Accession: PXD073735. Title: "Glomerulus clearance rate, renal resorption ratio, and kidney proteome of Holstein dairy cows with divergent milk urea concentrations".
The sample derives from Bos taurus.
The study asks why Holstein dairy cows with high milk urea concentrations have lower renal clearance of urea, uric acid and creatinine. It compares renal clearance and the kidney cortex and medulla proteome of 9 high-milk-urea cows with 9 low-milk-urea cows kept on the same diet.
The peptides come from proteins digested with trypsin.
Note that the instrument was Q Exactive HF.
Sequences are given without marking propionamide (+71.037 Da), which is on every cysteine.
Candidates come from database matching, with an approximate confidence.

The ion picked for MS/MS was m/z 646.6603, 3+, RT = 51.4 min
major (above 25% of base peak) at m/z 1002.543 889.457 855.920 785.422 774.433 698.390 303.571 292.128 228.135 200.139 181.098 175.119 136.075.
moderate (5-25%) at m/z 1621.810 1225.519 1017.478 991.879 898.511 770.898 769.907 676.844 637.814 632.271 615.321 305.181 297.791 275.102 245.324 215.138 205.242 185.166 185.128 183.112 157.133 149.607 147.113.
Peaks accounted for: [(175.119, "y1+ +R"), (698.390, "y7+"), (785.422, "y8+ +S"), (898.511, "y9+ +I"), (676.844, "y13++"), (769.907, "y15++ +SV"), (855.920, "y17++ +GD"), (228.135, "b2+ +NL"), (200.139, "a2+")]
Best match: NLGDSVTTDHISPAGNIAR
Certainty: 90%
Runners-up: none close
Calculated mass: 1936.9603 Da | Explained intensity: 38% | Order not fixed by the main ion series: N1-L2, G3-D4, S5-V6, T7-H10, P13-A18